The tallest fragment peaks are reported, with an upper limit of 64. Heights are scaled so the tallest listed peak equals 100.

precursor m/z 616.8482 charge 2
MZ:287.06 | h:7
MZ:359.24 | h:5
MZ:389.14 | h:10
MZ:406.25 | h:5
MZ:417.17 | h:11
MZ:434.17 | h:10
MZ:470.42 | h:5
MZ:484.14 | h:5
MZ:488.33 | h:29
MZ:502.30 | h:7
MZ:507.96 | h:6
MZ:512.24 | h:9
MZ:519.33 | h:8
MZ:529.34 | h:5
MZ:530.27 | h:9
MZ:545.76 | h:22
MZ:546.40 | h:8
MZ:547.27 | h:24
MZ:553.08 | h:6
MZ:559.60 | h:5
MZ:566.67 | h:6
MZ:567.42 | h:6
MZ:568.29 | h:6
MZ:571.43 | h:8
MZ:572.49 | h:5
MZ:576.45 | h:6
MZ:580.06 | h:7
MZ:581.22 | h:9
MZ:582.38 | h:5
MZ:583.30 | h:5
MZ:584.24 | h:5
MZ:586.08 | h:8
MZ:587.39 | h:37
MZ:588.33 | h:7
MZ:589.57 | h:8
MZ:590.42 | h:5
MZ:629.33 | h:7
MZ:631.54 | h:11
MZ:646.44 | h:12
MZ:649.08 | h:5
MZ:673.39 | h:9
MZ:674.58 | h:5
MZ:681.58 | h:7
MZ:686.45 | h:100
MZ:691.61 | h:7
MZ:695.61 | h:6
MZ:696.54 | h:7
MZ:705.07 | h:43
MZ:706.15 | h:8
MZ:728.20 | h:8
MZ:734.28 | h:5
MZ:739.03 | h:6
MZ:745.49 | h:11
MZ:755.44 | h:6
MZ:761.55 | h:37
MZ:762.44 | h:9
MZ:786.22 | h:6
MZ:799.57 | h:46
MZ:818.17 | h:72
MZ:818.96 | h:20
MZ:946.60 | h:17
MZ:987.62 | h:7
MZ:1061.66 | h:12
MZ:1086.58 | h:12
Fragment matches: b3 = 287.06; y3 = 359.24; a4 = 406.25; b4-NH3 = 417.17; b4 = 434.17; y4 = 488.33; b5-H2O = 529.34; b5-NH3 = 530.27; b5 = 547.27; y5 = 587.39; b6-NH3 = 629.33; b6 = 646.44; y6 = 686.45; b7 = 745.49; y7 = 799.57; y8 = 946.60; b9 = 987.62; y9 = 1061.66; b10 = 1086.58
Shortlist:
1. GNDFIVVELVK: 99%
Modifications: none
Precursor mass error: +0.5 ppm
Backbone bonds with an ion: 9 of 10
Precursor neutral mass: 1231.682 Da
Peptide ends: one end was not made by the enzyme

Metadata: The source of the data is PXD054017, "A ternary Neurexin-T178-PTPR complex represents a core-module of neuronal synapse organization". The study's record names Mus musculus and Rattus norvegicus. Multi-epitope affinity purifications with many antibodies against synaptic proteins, using solubilized mouse brain membranes, were analysed by label-free MS to map trans-synaptic protein networks; IgG and target-knockout APs serve as negative controls. Knockdown of the tetraspanin T178B in cultured neurons tested its role in the Neurexin-T178-PTPR core module. Experimental condition: material: brain membrane fraction; treatment: affinity purification with anti-NXPH3; method: Orbitrap Elite, CID top10. enzyme=trypsin. Fragmented by CID. MS2 resolution: low (0.5 m/z tolerance).